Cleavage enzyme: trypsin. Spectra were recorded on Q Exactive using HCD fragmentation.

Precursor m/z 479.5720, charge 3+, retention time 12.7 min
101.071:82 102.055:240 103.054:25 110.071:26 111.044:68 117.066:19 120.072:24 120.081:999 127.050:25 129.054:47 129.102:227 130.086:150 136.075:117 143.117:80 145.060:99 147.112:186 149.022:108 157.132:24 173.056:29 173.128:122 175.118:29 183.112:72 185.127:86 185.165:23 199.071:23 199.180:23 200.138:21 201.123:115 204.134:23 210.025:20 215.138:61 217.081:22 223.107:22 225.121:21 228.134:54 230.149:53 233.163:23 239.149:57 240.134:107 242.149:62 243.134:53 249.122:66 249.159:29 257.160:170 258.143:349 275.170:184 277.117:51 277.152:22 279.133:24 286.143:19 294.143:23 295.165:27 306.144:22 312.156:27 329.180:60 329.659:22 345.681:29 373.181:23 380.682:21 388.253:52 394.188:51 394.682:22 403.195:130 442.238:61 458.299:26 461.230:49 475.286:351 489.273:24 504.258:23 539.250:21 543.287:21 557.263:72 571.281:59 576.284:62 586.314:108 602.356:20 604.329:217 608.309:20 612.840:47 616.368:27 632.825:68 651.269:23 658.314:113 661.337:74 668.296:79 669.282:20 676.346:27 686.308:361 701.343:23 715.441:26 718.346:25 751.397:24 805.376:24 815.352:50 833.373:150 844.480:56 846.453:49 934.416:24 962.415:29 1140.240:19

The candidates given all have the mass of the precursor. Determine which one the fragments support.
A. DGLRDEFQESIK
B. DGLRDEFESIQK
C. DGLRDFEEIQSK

Choice B, DGLRDEFESIQK.

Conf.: 99%
Ions assigned: 101.071 (imm. Q), 102.055 (imm. E), 120.081 (imm. F), 129.102 (y1-H2O), 130.086 (y1-NH3), 145.060 (a2), 147.112 (y1), 173.056 (b2), 173.128 (int. SI-CO), 183.112 (int. SI-H2O), 199.071 (int. ES-H2O), 201.123 (int. SI), 217.081 (int. ES), 242.149 (int. IQ), 249.122 (int. EF-CO), 257.160 (y2-H2O), 258.143 (a3), 275.170 (y2), 277.117 (int. EF), 279.133 (b5++), 286.143 (b3), 329.180 (int. SIQ), 388.253 (y3), 442.238 (b4), 475.286 (y4), 539.250 (b5-H2O), 557.263 (b5), 576.284 (y9++), 586.314 (y5-H2O), 604.329 (y5), 632.825 (y10++), 658.314 (a6), 661.337 (y11++), 668.296 (b6-H2O), 669.282 (b6-NH3), 686.308 (b6), 751.397 (y6), 805.376 (a7), 815.352 (b7-H2O), 833.373 (b7), 934.416 (a8), 962.415 (b8)